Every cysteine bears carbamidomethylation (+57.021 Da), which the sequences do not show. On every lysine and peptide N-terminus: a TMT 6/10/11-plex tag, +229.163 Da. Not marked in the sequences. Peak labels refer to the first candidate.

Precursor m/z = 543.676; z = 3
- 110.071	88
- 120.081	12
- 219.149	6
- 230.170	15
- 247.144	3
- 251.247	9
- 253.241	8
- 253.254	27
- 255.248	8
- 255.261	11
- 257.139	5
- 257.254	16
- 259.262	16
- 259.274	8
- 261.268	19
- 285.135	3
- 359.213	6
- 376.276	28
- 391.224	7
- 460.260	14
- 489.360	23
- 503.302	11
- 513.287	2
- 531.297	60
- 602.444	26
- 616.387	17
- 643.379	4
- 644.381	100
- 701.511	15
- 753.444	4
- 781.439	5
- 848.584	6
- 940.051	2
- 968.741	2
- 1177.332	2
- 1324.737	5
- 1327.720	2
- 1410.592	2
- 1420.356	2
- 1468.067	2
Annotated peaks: 376.276 = y1 +K, 489.360 = y2 +L, 602.444 = y3 +L, 701.511 = y4 +V, 848.584 = y5 +F, 359.213 = b1 +E, 460.260 = b2 +T, 531.297 = b3 +A, 644.381 = b4 +L, 781.439 = b5 +H, 391.224 = b5++, 513.287 = b3-H2O, 503.302 = a3, 616.387 = a4, 753.444 = a5, 219.149 = int(FV-CO), 247.144 = int(FV), 257.139 = int(HF-CO), 285.135 = int(HF), 110.071 = immonium H, 120.081 = immonium F, 230.170 = intact tag
Potential peptides:
1) ETALHFVLLK, 99%
Matched intensity: 76% | Bond coverage: 9 of 9

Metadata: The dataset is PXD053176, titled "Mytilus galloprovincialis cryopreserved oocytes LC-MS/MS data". The biological source of the sample is Mytilus galloprovincialis. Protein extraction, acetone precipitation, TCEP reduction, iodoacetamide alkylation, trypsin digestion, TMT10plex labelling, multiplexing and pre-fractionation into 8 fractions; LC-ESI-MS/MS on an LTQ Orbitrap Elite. Sample details: material: oocytes; multiplexed conditions: seawater control, DMSO 1.5 M, ethylene glycol 1.5 M, each cryoprotectant with flash freezing or monitored slow freezing; fraction: 7. Digestion was done with trypsin. Run on LTQ Orbitrap Elite.